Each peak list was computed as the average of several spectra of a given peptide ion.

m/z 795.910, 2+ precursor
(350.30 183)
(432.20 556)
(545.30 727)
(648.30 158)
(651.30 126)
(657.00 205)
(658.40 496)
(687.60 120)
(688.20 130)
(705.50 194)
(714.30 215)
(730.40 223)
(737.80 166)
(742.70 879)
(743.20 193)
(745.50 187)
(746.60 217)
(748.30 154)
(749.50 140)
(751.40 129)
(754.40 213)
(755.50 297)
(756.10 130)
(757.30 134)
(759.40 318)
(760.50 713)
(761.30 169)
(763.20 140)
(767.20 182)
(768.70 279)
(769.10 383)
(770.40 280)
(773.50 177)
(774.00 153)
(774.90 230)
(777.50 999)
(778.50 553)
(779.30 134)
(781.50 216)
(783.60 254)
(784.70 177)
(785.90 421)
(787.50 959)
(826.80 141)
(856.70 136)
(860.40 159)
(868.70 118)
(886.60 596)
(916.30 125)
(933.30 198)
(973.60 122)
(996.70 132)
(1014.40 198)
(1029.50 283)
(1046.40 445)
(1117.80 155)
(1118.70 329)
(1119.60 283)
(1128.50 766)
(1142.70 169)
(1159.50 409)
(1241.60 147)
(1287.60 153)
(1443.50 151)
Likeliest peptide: DYALNQVEILQER (prob. 99%)
Modified residues: none; Bonds covered: 10 of 12; Protein: Tip elongation protein 1 (tip1, P79065); Location: 258-270; Protein's organism: Schizosaccharomyces pombe
What each peak is: y6 at 787.50 | y9 at 1128.50 | y4 at 545.30 | y7 at 886.60 | y3 at 432.20 | y5 at 658.40 | b9 at 1046.40 | b10 at 1159.50 | b9-17 at 1029.50 | y6-17 at 770.40 | y11(2+) at 657.00 | y8 at 1014.40 | b8 at 933.30 | b6 at 705.50 | b3 at 350.30 | b10-17 at 1142.70 | b11 at 1287.60 | y10 at 1241.60 | b6-17 at 688.20 | b8-17 at 916.30

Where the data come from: Sample: Schizosaccharomyces pombe. Peptides were fragmented with CID. Fragments were measured at unit resolution, so match them within 0.5 m/z.